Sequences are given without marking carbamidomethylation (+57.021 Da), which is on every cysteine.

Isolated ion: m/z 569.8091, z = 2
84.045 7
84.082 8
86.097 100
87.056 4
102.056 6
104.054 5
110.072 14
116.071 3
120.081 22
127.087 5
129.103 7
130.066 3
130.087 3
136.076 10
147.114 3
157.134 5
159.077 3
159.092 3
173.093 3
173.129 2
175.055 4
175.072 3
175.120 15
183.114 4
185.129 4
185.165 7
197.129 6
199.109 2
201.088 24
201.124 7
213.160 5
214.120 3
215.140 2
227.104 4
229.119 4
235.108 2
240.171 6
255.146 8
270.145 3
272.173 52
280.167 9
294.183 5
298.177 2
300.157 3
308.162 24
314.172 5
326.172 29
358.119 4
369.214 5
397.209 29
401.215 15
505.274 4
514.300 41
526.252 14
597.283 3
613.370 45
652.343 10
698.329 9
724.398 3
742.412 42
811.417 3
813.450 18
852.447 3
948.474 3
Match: [-17.0265]-QTLAEVIEPR
How sure: 0.99
Formula: C50H83N13O17
Theoretical neutral mass: 1137.6030 Da
Mass error: +0.6 ppm
Backbone bonds with an ion: 7 of 9
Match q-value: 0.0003
Protein match: Cell division protein FtsA (ftsA, A0AB37VMU3)
Position in protein: 291-300
Protein's organism: Enterobacter cloacae
Fragment assignments: 84.045 -> a(1) | 86.097 -> Imm-L/I | 102.056 -> Imm-E | 157.134 -> int LA-CO | 173.093 -> int AE-CO | 175.120 -> y(1) | 185.129 -> int LA | 185.165 -> int VI-CO | 197.129 -> int TL-H2O | 199.109 -> int EP-CO | 201.088 -> int AE | 201.124 -> int EV-CO | 213.160 -> int VI | 215.140 -> int TL | 227.104 -> int EP | 229.119 -> int EV | 255.146 -> y(2)-NH3 | 272.173 -> y(2) | 298.177 -> a(3) | 300.157 -> int AEV | 308.162 -> b(3)-H2O | 314.172 -> int LAE | 326.172 -> b(3) | 369.214 -> a(4) | 397.209 -> b(4) | 401.215 -> y(3) | 514.300 -> y(4) | 526.252 -> b(5) | 613.370 -> y(5) | 724.398 -> y(6)-H2O | 742.412 -> y(6) | 813.450 -> y(7)

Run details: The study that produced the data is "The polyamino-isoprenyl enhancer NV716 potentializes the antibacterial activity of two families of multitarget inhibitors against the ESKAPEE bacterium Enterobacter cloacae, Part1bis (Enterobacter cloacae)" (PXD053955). The biological source of the sample is Enterobacter cloacae. Sample details: strain: ATCC 23355; material: cell lysate; extract: streptavidin enrichment of click-labelled proteins. Digested with trypsin. Run on Q Exactive Plus. Fragment m/z values are singly charged equivalents where a charge could be assigned, and as recorded otherwise.